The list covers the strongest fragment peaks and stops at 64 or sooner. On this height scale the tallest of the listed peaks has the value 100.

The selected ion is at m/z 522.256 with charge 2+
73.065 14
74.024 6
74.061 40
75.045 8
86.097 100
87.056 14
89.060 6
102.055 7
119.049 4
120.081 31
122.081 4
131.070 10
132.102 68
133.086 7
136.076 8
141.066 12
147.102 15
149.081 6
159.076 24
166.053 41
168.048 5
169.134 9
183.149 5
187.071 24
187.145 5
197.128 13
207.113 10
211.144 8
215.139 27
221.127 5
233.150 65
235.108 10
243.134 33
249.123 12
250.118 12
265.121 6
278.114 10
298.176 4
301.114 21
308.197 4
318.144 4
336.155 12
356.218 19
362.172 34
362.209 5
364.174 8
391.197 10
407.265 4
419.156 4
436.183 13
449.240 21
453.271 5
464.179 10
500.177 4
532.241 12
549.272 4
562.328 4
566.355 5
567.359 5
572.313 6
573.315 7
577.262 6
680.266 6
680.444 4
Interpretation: GENYLSFTL (confident, 99%)
Formula: C48H70N10O16
Intensity explained: 62%
Bonds covered: 6 of 8
Residues whose order the peaks leave open: G1-E2, S6-F7
Peak assignments: 86.097 = imm(L/I), 132.102 = y1, 233.150 = y2, 74.061 = imm(T), 120.081 = imm(F), 215.139 = y2-H2O, 187.071 = b2, 159.076 = a2, 301.114 = b3, 449.240 = y4-H2O, 87.056 = imm(N), 436.183 = a4, 250.118 = int(NY-CO), 249.123 = int(FT), 336.155 = int(SFT), 464.179 = b4, 235.108 = int(SF), 391.197 = int(NYL), 207.113 = int(SF-CO), 278.114 = int(NY), 136.076 = imm(Y), 102.055 = imm(E), 577.262 = b5, 221.127 = int(FT-CO), 362.209 = y3-H2O, 318.144 = int(SFT-H2O), 562.328 = y5-H2O
Likely co-fragmented peptide: IEILPLPVM[+15.9949], 2+, precursor 520.81. Ions: 166.053 = y1, 243.134 = b2, 265.121 = y2, 356.218 = b3, 362.172 = y3, 566.355 = b5, 572.313 = y5

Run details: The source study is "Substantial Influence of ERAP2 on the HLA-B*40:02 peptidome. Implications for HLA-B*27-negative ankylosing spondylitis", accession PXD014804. organism=Homo sapiens. Recorded for this sample: strain: HMy2.C1R transfected with HLA-B*40:02; material: B lymphoblastoid cells; extract: HLA class I-bound peptides (W6/32 immunoaffinity, acid elution). The peptides went into the measurement without being digested by a protease. Instrument: Q Exactive (fragmentation by HCD).